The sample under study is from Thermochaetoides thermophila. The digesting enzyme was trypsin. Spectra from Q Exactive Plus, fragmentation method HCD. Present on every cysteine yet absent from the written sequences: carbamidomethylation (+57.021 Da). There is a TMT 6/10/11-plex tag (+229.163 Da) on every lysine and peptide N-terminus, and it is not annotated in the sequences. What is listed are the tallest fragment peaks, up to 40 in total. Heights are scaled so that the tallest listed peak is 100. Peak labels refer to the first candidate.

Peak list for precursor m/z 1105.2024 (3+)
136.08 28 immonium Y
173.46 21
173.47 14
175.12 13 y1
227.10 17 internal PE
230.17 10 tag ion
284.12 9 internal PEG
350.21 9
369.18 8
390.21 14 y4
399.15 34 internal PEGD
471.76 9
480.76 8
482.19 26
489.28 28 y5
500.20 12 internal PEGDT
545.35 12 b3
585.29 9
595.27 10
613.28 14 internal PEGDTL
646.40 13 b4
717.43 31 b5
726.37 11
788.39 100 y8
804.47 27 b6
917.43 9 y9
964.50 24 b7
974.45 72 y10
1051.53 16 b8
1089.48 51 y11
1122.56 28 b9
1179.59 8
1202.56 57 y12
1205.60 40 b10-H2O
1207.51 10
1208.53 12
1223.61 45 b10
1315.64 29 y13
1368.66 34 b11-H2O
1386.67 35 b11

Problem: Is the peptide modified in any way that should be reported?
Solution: Yes, the peptide is modified: deamidation on N20.

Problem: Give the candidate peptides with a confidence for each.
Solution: TLTTASCSATYPEGDTLILN[+0.9840]GEPSDVSGAR
Reliability: 99%

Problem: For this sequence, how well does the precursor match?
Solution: Computed m/z 1105.2030, giving -0.5 ppm error.

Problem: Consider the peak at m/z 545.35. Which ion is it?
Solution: The peak at m/z 545.35 belongs to b3, i.e. the first 3 residues (TLT), charge 1+.

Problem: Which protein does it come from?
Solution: Diphosphomevalonate decarboxylase (CTHT_0020910, G0S3G3, Chaetomium thermophilum), residues 49 to 78.

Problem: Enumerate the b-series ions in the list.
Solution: b3, b4, b5, b6, b7, b8, b9, b10 and b11.